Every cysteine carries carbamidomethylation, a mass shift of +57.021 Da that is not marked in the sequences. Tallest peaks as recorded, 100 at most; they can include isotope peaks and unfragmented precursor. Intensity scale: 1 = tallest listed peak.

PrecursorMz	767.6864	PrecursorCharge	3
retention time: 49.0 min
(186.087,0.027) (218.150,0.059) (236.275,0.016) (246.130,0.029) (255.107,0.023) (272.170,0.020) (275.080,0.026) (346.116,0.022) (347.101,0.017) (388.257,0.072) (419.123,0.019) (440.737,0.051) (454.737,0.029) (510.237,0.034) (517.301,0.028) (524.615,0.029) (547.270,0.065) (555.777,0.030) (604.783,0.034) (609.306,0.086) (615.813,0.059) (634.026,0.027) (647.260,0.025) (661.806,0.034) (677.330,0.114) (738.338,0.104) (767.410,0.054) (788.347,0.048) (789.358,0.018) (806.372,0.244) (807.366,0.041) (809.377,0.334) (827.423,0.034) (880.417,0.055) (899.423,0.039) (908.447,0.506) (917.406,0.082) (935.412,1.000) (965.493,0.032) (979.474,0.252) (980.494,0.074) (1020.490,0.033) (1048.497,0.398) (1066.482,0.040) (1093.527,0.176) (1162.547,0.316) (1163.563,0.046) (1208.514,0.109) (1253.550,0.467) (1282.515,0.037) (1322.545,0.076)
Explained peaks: 218.150 (y2 +AK); 388.257 (y4 +GL); 517.301 (y5 +E); 677.330 (y6 +C); 806.372 (y7 +E); 935.412 (y8 +E); 1048.497 (y9 +I); 1208.514 (y10 +C); 1322.545 (y11 +N); 510.237 (b5); 609.306 (b6 +V); 738.338 (b7 +E); 809.377 (b8 +A); 908.447 (b9 +V); 979.474 (b10 +A); 1093.527 (b11 +N); 547.270 (b11++); 1253.550 (b12 +C); 788.347 (y7-H2O); 917.406 (y8-H2O); 186.087 (internal-AN); 275.080 (internal-NC); 346.116 (internal-ANC); 347.101 (internal-CEG); 419.123 (internal-EEC)
Shortlist:
* VADSHVEAVANCIEECEGLAK [confident]
Modifications: only the fixed ones
Error: -1.7 ppm
Cleavages seen: 14 of 20
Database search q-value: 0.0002
Source protein: Karyopherin alpha 3 (Kap-alpha3, O76522)
Protein's organism: Drosophila melanogaster
Precursor neutral mass: 2300.037 Da

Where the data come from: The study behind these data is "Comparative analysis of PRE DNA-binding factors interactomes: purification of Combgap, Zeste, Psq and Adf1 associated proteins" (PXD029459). organism=Drosophila melanogaster. Conditions of this sample: strain: S2 cells; material: nuclear extract; extract: immunoprecipitation eluate. Digestion was done with trypsin. Acquisition was done on Orbitrap Fusion Lumos.